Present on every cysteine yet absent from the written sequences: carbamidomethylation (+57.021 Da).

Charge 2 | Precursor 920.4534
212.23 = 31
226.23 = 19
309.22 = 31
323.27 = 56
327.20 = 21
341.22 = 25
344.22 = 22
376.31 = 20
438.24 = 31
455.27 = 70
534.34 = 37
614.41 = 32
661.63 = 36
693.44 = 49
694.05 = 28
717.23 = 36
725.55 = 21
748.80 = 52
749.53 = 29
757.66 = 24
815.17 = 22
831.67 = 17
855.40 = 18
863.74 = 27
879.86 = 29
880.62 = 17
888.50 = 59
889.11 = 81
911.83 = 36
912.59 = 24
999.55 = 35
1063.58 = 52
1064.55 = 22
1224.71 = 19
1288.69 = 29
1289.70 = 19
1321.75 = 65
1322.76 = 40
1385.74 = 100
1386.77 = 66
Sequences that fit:
  NPDQPPKPGM(+15.99)IDSATQK | low, 60%
  NPDQPPKP(+15.99)GMIDSATQK | very low, 35%
The site of the modification is ambiguous.
Interpreted peaks for the leading candidate:
* 1385.74 = y13
* 455.27 = b4
* 1386.77 = y13 iso1
* 1063.58 = y10
* 693.44 = y13++
* 534.34 = y5
* 911.83 = precursor-H2O++
* 438.24 = b4-NH3
* 212.23 = b2
* 309.22 = b3-H2O
* 749.53 = a7
* 1288.69 = y12
* 863.74 = y16++
* 757.66 = y14++
* 815.17 = y15++
* 1064.55 = y10 iso1
* 327.20 = b3
* 376.31 = y3
* 1289.70 = y12 iso1

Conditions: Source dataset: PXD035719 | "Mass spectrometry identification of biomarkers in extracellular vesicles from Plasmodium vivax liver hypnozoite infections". Plasma EVs isolated by size-exclusion chromatography, digested with PreOmics kit, analysed on EASY-nLC 1200 with Orbitrap Fusion Lumos, DDA, 90 min gradient. Sample conditions: material: plasma extracellular vesicles. Protein cleavage by trypsin. The spectra come from Orbitrap Fusion Lumos, and fragmentation was by HCD. Expect fragment mass errors of up to 0.5 m/z.